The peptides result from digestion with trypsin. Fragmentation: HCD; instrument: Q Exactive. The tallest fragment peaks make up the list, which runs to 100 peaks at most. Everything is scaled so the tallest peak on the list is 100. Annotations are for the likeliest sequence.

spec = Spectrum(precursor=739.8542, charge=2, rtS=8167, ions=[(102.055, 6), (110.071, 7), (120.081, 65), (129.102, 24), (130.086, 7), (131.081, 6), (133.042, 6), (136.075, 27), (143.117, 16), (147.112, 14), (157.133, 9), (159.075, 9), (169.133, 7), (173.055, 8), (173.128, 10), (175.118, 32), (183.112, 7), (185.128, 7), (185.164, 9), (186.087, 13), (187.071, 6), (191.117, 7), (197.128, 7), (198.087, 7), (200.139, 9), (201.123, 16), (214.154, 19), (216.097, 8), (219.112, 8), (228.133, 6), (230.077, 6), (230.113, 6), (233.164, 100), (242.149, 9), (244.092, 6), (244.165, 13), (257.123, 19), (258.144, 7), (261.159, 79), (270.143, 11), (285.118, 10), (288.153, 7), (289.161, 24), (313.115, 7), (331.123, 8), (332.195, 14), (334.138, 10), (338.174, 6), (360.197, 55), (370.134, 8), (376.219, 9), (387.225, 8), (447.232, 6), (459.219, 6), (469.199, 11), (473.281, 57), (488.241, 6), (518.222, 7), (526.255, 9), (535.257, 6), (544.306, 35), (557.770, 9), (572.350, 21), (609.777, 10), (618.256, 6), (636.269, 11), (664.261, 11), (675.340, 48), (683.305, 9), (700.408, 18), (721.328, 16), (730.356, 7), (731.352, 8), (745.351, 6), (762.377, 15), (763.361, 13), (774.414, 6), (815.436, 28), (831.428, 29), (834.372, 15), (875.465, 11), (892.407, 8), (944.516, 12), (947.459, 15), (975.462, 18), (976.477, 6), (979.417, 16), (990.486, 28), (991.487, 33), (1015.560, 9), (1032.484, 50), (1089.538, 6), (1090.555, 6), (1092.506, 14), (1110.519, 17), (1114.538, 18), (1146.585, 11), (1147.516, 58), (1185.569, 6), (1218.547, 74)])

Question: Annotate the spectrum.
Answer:
175.118,y1 +R
289.161,y2 +N
360.197,y3 +A
473.281,y4 +L
572.350,y5 +V
700.408,y6 +Q
815.436,y7 +D
975.462,y8 +C(+57.02)
1032.484,y9 +G
1147.516,y10 +D
1218.547,y11 +A
609.777,y11++
261.159,b2 +LF
332.195,b3 +A
233.164,a2
157.133,int. LA-CO
159.075,int. AD-CO
173.055,int. DG
185.128,int. LA
186.087,int. AN
187.071,int. AD
191.117,int. FA-CO
200.139,int. QV-CO
216.097,int. DQ-CO
219.112,int. FA
228.133,int. QV
244.092,int. DQ
334.138,int. FAD
120.081,immonium F
133.042,immonium C(cam)

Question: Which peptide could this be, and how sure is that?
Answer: LFADGC(+57.02)DQVLANR
Match probability: 0.99

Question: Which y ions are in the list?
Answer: y1, y2, y3, y4, y5, y6, y7, y8, y9, y10 and y11.

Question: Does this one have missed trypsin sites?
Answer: Zero.